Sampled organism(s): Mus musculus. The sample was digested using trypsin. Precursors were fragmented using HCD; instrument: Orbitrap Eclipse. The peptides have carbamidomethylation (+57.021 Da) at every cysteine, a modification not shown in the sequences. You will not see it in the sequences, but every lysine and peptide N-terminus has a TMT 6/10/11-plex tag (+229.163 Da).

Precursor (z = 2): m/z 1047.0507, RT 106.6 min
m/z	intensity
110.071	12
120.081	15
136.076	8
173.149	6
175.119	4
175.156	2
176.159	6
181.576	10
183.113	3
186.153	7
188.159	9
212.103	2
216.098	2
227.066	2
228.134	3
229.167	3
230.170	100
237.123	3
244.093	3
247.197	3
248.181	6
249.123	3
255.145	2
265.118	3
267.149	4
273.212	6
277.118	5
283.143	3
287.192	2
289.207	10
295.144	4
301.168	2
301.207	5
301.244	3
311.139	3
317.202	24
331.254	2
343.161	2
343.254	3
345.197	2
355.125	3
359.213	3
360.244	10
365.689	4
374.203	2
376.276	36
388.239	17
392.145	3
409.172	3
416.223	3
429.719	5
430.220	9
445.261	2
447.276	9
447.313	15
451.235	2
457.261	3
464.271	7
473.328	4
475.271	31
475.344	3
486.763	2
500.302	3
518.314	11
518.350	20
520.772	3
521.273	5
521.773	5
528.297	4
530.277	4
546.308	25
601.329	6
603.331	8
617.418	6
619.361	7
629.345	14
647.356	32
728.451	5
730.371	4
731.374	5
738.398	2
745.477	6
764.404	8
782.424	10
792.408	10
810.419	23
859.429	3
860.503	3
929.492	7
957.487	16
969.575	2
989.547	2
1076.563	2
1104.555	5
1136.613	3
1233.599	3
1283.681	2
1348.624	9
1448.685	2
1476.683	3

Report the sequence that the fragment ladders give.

For the precursor at m/z 1047.0507 in charge state 2+, the neutral mass is 2092.087 Da.

y series (read from the C-terminus; start 19.018, water plus a proton):
y1 376.276: +357.258 = K(+229.16)
y2 447.313: +71.037 = A
y3 518.350: +71.037 = A
y4 617.418: +99.068 = V
y5 745.477: +128.059 = Q
y6 860.503: +115.026 = D
y7 989.547: +129.044 = E
y8 1136.613: +147.066 = F
y9 1283.681: +147.068 = F
MH+ exceeds the last y ion by 809.41, corresponding to an open gap

b series read N-terminus first; origin at a proton (1.007):
b1 317.202: +316.195 = S with the terminal +229.16
b2 388.239: +71.037 = A
b3 475.271: +87.032 = S
b4 546.308: +71.037 = A
b5 647.356: +101.048 = T
b6 810.419: +163.063 = Y
b7 957.487: +147.068 = F
b8 1104.555: +147.068 = F
b9 1233.599: +129.044 = E
b10 1348.624: +115.025 = D
b11 1476.683: +128.059 = Q

For the matched peptide, SASATYFFEDQVAAK, the calculated mass is 2092.088 Da.

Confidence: very high, 99%
Fragment annotation:
immonium F 120.081
immonium Y 136.076
int. DQ-CO 216.098
int. QV 228.134
cleaved tag 230.170
int. TY-CO 237.123
int. DQ 244.093
int. FE-CO 249.123
int. TY 265.118
int. FF-CO 267.149
int. FE 277.118
int. YF-CO 283.143
a1 289.207
int. FF 295.144
int. YF 311.139
b1 317.202
int. DQV 343.161
a2 360.244
y1 376.276
b2 388.239
int. FED 392.145
a3 447.276
y2 447.313
b3-H2O 457.261
b3 475.271
y7-NH3 2+ 486.763
a4 518.314
y3 518.350
b4-H2O 528.297
b4 546.308
y4 617.418
a5 619.361
b5-H2O 629.345
b5 647.356
y5-NH3 728.451
y5 745.477
a6 782.424
b6-H2O 792.408
b6 810.419
y6 860.503
a7 929.492
b7 957.487
y7 989.547
a8 1076.563
b8 1104.555
y8 1136.613
b9 1233.599
y9 1283.681
b10 1348.624
a11 1448.685
b11 1476.683